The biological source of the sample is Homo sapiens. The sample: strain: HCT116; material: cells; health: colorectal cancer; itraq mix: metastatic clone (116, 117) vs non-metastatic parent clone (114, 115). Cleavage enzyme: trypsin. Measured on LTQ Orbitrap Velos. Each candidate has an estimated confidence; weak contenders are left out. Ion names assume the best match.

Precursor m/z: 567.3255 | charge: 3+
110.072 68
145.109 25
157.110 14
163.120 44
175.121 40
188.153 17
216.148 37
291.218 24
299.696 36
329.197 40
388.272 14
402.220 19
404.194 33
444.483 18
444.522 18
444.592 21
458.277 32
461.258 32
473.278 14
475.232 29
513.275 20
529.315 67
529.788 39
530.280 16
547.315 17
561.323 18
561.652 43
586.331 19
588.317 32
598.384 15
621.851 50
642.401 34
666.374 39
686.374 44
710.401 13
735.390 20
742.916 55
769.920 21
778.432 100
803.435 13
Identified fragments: 110.072: Imm-H; 145.109: cleaved tag; 157.110: y1-H2O; 175.121: y1; 188.153: a1; 216.148: b1; 299.696: y5++; 329.197: y3; 458.277: b3; 461.258: y8++; 529.315: b4; 529.788: y9++; 561.323: precursor-H2O+++; 561.652: precursor-NH3+++; 586.331: y10++; 598.384: y5; 621.851: y11++; 642.401: b5; 686.374: y12++; 710.401: y6-NH3; 742.916: y13++
Peptide: (+144.10)-AIEALHGHELRPGR
Confidence: strong, 90%
Mass error: +8.6 ppm; Intensity explained: 59%; Backbone bonds with an ion: 9 of 13; Protein match: RNA-binding protein 14 (RBM14, Q96PK6); Location: 51-64; Protein's organism: Homo sapiens; Observed mass: 1698.955 Da; Residues the ladder does not order: G7-E9, L10-R11, P12-G13